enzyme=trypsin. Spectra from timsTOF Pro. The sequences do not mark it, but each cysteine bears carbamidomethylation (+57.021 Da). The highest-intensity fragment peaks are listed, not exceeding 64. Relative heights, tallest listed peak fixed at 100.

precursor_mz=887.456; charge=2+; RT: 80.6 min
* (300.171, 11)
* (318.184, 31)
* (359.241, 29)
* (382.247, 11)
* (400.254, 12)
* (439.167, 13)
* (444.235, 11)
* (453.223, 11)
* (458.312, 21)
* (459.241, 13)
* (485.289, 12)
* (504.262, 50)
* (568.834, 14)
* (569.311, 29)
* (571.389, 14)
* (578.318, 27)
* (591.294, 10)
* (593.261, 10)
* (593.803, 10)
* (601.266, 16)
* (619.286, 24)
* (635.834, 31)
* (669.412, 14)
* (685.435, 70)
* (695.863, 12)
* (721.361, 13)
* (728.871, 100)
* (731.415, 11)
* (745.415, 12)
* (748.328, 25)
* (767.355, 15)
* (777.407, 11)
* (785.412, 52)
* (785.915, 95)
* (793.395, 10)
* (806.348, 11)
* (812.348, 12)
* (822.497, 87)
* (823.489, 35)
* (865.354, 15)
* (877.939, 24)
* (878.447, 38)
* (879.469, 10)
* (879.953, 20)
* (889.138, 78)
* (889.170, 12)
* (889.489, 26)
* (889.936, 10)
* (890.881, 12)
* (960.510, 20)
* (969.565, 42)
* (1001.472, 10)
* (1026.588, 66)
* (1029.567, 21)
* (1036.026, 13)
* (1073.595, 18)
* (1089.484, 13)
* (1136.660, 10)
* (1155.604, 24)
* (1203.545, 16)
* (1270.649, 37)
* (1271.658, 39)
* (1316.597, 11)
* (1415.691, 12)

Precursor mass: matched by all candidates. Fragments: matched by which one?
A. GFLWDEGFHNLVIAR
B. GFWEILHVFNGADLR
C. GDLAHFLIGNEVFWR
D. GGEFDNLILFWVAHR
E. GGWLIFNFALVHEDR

A, namely GFLWDEGFHNLVIAR.

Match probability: 99%
What each peak is: y12²⁺ (728.87), y13²⁺ M+1 (785.92), y7 (822.50), y6 (685.44), y9 (1026.59), y13²⁺ (785.41), b4 (504.26), y8 (969.57), y11 M+1 (1271.66), parent-H2O²⁺ (878.45), y11 (1270.65), b3 (318.18), y11²⁺ (635.83), y10-H2O²⁺ (569.31), y3 (359.24), y10²⁺ (578.32), b6 (748.33), b5 (619.29), y10 (1155.60), y4 (458.31), b5-H2O (601.27), b10 (1203.55), y5 (571.39), b9 (1089.48), y8²⁺ (485.29), b12 (1415.69), b11 (1316.60), b3-H2O (300.17), a5 (591.29), b10-H2O²⁺ (593.26)